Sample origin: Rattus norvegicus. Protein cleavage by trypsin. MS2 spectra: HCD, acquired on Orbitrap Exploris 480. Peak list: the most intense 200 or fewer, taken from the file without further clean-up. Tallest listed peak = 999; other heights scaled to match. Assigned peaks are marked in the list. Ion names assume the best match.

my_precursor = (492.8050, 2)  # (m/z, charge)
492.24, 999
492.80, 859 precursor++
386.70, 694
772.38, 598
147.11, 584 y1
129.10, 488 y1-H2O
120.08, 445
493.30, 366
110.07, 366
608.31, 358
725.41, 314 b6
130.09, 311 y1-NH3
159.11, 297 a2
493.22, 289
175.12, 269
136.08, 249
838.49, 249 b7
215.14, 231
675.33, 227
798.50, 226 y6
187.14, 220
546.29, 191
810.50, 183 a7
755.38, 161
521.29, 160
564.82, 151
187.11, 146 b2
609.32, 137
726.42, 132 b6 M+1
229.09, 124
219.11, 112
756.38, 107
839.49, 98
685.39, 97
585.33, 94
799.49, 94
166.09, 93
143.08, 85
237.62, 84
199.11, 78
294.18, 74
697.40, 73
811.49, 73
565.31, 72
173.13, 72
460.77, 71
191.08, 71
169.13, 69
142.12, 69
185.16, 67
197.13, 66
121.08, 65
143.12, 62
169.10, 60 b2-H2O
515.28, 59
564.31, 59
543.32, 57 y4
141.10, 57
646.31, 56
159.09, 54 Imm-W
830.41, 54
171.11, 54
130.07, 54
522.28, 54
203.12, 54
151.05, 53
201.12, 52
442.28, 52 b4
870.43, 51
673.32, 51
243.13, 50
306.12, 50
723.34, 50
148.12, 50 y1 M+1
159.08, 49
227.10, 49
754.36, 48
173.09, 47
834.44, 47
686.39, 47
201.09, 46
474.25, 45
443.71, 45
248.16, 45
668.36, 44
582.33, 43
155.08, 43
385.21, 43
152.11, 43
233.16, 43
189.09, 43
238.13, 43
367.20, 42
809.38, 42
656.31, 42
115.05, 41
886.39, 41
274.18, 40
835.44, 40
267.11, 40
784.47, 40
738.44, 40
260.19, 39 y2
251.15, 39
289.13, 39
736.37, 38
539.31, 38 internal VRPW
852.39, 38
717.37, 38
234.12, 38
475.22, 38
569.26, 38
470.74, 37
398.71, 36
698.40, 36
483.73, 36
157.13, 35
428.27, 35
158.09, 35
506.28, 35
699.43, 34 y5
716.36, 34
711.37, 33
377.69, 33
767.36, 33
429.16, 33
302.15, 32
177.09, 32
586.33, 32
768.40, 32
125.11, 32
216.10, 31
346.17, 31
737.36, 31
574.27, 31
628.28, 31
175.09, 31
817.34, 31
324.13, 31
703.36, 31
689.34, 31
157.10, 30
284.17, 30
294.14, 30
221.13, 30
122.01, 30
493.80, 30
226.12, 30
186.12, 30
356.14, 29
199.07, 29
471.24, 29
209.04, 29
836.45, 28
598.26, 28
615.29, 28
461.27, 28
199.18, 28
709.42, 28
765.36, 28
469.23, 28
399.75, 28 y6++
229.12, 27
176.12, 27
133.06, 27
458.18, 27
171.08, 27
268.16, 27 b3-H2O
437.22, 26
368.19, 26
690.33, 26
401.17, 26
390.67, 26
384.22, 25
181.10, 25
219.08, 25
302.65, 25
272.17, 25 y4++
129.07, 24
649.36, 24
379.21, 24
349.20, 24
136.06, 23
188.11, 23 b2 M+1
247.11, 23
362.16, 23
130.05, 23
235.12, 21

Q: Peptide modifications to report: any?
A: No, none to report.

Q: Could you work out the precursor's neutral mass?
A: Applying (m/z − 1.00728) × 2 yields 983.595 Da.

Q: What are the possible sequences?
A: SVVRPWIK - good